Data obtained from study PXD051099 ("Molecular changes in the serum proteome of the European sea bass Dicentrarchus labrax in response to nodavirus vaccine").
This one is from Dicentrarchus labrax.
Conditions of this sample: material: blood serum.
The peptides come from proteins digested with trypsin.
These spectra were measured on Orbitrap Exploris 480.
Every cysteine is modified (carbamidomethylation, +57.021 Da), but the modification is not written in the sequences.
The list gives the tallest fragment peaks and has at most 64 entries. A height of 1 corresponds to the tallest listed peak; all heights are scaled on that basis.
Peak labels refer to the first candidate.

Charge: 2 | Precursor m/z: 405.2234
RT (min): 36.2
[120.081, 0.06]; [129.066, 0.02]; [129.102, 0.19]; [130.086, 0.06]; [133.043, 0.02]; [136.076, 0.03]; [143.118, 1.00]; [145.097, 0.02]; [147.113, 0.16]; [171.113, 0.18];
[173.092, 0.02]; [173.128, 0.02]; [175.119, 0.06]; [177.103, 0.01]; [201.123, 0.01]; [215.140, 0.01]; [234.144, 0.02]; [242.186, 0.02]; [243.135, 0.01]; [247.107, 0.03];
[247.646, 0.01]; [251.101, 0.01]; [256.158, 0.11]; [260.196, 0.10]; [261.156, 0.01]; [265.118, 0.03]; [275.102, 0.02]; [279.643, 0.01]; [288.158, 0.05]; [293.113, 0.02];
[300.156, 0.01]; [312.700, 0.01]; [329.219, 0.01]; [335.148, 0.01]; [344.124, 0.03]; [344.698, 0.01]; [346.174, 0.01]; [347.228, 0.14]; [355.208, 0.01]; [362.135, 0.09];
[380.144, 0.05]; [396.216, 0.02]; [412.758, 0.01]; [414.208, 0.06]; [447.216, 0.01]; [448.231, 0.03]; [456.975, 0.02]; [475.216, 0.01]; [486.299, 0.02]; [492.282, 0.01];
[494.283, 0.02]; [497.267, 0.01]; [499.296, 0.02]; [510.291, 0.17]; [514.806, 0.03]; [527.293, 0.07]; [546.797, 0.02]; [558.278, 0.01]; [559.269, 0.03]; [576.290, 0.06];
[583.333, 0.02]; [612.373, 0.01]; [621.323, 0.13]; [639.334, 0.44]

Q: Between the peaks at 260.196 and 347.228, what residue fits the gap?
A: The spacing comes out at 87.032. That corresponds to serine (S), residue mass 87.032.

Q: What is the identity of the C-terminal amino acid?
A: Lysine, i.e. K.

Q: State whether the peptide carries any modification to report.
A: No, none to report.

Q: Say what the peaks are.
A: 129.102 y1-H2O, 130.086 y1-NH3, 136.076 imm Y, 143.118 a2, 147.113 y1, 171.113 b2, 173.128 SL-CO internal, 201.123 SL internal, 215.140 LE-CO internal, 242.186 y2-H2O, 243.135 LE internal, 251.101 YS internal, 260.196 y2, 265.118 EY-CO internal, 275.102 EY-H2O internal, 293.113 EY internal, 300.156 b3, 329.219 y3-H2O, 347.228 y3, 362.135 EYS-H2O internal, 380.144 EYS internal, 396.216 precursor-H2O++, 492.282 y4-H2O, 510.291 y4, 621.323 y5-H2O, 639.334 y5

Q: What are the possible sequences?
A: GLEYSLK
Reliability: confident, 99%
Not ruled out: n/a

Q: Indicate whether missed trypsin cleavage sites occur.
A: Missed sites: 0.

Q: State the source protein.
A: Fibrinogen C-terminal domain-containing protein (LOC127373807, A0A8C4H4H1), residues 222 to 228; the same sequence is also encoded elsewhere (other genes: 1).